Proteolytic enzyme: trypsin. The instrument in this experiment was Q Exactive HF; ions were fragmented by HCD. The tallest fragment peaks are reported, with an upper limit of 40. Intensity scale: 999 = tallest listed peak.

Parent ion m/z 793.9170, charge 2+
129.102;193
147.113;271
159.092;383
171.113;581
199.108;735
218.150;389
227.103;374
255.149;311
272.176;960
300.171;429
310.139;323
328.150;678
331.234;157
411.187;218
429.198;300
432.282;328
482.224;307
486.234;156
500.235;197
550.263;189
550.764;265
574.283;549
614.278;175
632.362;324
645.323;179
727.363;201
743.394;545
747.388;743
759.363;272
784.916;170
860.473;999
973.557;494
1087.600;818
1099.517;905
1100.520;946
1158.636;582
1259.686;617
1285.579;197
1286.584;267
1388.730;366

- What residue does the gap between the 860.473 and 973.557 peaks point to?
  A gap of 113.084 fits leucine or isoleucine (L/I), residue mass 113.084.

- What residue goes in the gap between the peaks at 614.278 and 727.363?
  The step is 113.085; leucine or isoleucine (L/I) has residue mass 113.084 and matches it.

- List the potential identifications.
  1. TPETANLIN(deam)AETLAK | 99%

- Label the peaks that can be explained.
  147.113: y1
218.150: y2
331.234: y3
432.282: y4
632.362: y6
747.388: y7
860.473: y8
973.557: y9
1087.600: y10
1158.636: y11
1259.686: y12
1388.730: y13
743.394: y14++
199.108: b2
328.150: b3
429.198: b4
500.235: b5
614.278: b6
727.363: b7
129.102: y1-H2O
310.139: b3-H2O
411.187: b4-H2O
482.224: b5-H2O
171.113: a2
784.916: precursor-H2O++
227.103: PE internal

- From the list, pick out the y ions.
  y1, y2, y3, y4, y6, y7, y8, y9, y10, y11, y12, y13 and y14.